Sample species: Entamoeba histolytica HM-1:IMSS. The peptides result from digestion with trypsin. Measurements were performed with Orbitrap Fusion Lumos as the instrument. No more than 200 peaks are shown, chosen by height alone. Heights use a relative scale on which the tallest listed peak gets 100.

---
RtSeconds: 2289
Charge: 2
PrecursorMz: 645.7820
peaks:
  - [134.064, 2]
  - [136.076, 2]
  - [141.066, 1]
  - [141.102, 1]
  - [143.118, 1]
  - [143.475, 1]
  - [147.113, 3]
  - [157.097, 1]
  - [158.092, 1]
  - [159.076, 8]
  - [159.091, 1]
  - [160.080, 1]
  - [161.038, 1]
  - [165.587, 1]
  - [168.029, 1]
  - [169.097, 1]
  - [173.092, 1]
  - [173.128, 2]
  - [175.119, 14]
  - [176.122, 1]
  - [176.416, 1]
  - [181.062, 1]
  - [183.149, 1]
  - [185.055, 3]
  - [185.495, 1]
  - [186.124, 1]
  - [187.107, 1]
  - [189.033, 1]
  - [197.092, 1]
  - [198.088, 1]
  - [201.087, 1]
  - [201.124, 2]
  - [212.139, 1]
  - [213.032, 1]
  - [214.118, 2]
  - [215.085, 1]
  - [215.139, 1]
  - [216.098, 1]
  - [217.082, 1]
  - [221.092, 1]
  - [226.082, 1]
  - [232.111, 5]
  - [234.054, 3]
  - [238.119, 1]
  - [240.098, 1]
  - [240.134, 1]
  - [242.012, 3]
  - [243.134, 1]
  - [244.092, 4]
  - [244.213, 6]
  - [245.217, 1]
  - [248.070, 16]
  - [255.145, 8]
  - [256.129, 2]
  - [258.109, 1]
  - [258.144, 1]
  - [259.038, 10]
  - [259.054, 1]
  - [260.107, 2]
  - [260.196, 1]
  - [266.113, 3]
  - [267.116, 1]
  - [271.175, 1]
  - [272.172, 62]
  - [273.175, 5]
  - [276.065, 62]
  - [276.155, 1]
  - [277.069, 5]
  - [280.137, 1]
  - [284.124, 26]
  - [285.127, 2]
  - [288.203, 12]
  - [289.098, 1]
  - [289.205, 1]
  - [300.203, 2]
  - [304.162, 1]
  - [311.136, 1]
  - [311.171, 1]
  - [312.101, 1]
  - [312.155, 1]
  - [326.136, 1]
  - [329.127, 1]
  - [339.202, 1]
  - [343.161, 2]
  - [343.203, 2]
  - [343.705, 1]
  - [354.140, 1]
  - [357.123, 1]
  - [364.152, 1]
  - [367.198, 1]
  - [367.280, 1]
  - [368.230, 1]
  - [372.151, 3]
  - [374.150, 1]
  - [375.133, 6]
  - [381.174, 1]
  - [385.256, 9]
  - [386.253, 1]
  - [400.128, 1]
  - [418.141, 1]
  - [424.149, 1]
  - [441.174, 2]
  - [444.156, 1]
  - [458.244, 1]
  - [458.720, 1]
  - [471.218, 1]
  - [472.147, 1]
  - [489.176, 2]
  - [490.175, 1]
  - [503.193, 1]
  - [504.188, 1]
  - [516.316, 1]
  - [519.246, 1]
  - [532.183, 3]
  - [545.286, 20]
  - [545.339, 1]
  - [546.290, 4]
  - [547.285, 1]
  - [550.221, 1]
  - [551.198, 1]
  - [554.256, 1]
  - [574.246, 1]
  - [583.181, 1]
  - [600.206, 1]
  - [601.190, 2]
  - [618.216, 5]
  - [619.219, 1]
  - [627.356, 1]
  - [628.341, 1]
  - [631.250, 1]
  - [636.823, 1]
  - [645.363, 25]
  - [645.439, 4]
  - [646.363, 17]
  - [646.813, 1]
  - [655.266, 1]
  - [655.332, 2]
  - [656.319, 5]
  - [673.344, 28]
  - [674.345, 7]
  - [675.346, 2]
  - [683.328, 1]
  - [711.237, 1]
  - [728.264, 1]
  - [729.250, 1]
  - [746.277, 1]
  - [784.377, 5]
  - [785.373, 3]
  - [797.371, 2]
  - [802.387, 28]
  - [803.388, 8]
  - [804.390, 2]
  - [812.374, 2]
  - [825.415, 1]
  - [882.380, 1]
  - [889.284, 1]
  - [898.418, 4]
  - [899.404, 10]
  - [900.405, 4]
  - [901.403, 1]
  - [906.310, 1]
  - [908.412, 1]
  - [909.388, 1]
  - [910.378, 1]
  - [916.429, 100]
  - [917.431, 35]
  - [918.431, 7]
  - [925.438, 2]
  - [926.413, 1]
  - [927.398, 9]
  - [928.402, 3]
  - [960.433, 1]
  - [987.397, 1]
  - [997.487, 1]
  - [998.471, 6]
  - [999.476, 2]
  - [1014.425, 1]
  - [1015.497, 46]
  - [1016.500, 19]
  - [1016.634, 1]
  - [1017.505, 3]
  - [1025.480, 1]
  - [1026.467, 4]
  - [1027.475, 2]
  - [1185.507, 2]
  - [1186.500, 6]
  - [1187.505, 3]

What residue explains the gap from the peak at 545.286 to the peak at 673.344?
A residue mass of 128.059, that of glutamine (Q), matches the observed gap of 128.058.

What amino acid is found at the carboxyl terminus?
R, arginine.

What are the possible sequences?
DC(+57.02)VNEQC(+57.02)IPR
Certainty: 0.99
Other possibilities: none in contention

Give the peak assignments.
158.092 = y1-NH3; 175.119 = y1; 176.122 = y1 M+1; 186.124 = int(VN-CO); 214.118 = int(VN); 216.098 = int(NE-CO); 226.082 = int(NE-H2O); 232.111 = int(C(+57.02)V-CO); 240.098 = int(EQ-H2O); 244.092 = int(NE); 248.070 = a2; 255.145 = y2-NH3; 258.109 = int(EQ); 260.107 = int(C(+57.02)V); 272.172 = y2; 273.175 = y2 M+1; 276.065 = b2; 277.069 = b2 M+1; 289.098 = int(QC(+57.02)); 343.161 = int(VNE); 354.140 = int(NEQ-H2O); 357.123 = b3-H2O; 368.230 = y3-NH3; 372.151 = int(NEQ); 374.150 = int(C(+57.02)VN); 375.133 = b3; 385.256 = y3; 400.128 = int(EQC(+57.02)-H2O); 418.141 = int(EQC(+57.02)); 458.720 = y7++; 471.218 = int(VNEQ); 472.147 = b4-NH3; 489.176 = b4; 490.175 = b4 M+1; 503.193 = int(C(+57.02)VNE); 532.183 = int(NEQC(+57.02)); 545.286 = y4; 546.290 = y4 M+1; 600.206 = b5-H2O; 601.190 = b5-NH3; 618.216 = b5; 619.219 = b5 M+1; 656.319 = y5-NH3; 673.344 = y5; 674.345 = y5 M+1; 675.346 = y5 M+2; 728.264 = b6-H2O; 729.250 = b6-NH3; 746.277 = b6; 784.377 = y6-H2O; 802.387 = y6; 803.388 = y6 M+1; 804.390 = y6 M+2; 889.284 = b7-NH3; 898.418 = y7-H2O; 899.404 = y7-NH3; 900.405 = y7-NH3 M+1; 901.403 = y7-NH3 M+2; 906.310 = b7; 916.429 = y7; 917.431 = y7 M+1; 918.431 = y7 M+2; 997.487 = y8-H2O; 998.471 = y8-NH3; 999.476 = y8-NH3 M+1; 1015.497 = y8; 1016.500 = y8 M+1; 1017.505 = y8 M+2

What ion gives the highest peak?
m/z 916.429 corresponds to y7, i.e. the last 7 residues (NEQCIPR), charge 1+.